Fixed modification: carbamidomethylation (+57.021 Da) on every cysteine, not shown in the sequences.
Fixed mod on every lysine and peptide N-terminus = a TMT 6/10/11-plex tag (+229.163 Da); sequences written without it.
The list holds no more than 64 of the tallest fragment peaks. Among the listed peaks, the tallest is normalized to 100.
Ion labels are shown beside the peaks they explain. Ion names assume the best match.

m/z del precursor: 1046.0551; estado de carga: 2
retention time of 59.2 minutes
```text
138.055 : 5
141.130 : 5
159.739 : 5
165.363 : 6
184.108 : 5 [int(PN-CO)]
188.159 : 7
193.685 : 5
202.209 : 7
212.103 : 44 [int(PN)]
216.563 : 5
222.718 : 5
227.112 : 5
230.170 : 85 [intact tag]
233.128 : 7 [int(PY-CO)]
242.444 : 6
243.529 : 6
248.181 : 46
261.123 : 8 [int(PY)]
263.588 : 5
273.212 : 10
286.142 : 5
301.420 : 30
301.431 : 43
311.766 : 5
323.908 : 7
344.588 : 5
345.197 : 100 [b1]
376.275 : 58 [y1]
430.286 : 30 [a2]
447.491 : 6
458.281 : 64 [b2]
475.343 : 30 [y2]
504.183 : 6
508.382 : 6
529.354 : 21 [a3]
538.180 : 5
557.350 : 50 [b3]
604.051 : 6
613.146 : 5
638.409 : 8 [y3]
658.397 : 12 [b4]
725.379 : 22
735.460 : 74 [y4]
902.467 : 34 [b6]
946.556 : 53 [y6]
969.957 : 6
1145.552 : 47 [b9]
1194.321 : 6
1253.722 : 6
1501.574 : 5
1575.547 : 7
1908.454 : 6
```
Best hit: DLVTEDGADPNPYVK (99%)
Mods: only the fixed ones
Chemical formula: C87[13C]8H149N19[15N]2O31
Mass error: +0.9 ppm
Cleavages seen: 10 of 14
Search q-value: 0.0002
Species: Mus musculus
Measured neutral mass: 2090.096 Da
Order taken from the database: E5-D6, G7-D9, P10-N11

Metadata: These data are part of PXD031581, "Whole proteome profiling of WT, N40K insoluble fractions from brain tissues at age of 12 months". The sample was prepared from Mus musculus. Experimental condition: run type: fraction series; material: hippocampus; time: 12 months of age; extract: RIPA-insoluble fraction (8 M urea, 2% SDS); tmt mix: wild type and N40K transgenic; fraction: 28. The protease used was trypsin. Instrument: Q Exactive HF, HCD.